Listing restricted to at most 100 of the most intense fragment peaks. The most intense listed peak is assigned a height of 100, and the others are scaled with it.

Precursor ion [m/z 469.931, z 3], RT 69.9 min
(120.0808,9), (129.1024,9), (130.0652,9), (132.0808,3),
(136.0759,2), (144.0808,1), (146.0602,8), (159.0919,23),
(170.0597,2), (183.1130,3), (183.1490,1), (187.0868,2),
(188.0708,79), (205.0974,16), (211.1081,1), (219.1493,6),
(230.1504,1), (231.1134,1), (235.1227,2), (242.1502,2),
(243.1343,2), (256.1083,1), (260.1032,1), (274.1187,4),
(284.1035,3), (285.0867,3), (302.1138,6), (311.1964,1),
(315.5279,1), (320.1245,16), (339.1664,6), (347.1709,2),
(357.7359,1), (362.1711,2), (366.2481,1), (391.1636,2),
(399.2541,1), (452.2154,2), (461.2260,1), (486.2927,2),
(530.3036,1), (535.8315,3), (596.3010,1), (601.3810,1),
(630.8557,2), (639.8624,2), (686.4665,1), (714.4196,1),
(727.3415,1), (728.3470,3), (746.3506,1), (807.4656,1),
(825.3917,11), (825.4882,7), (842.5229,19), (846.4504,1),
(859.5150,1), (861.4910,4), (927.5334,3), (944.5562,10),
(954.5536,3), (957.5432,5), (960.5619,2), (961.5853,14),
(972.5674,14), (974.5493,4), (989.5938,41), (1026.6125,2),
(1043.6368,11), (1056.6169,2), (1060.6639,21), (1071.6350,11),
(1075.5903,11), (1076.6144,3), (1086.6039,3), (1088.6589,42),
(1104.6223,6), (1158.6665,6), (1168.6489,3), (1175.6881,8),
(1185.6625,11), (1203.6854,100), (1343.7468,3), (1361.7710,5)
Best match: KTKRSIQFVDW
P(correct): 99%
Other contenders: none close
Chemical formula: C65H102N18O17; Matched intensity: 54%; Bond coverage: 7 of 10; Measured neutral mass: 1406.771 Da
Annotated peaks:
mz,ion
120.0808,Imm-F
159.0919,Imm-W
187.0868,y1-H2O
205.0974,y1
230.1504,b2
242.1502,int. IQ
302.1138,y2-H2O
320.1245,y2
357.7359,b6 2+
362.1711,int. FVD
486.2927,b8-H2O 2+
535.8315,b9-H2O 2+
601.3810,b5
825.4882,b7-NH3
842.5229,b7
972.5674,b8-NH3
989.5938,b8
1060.6639,a9
1071.6350,b9-NH3
1088.6589,b9
1175.6881,a10
1203.6854,b10

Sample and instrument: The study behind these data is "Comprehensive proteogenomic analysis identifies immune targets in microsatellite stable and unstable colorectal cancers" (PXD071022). This one is from Homo sapiens. The sample: material: primary tumor tissue (colon); clinical group: colorectal adenocarcinoma; extract: HLA class I peptides (W6/32 immunoprecipitation). Which protease was used? None; the peptides were measured undigested. The instrument in this experiment was Orbitrap Ascend.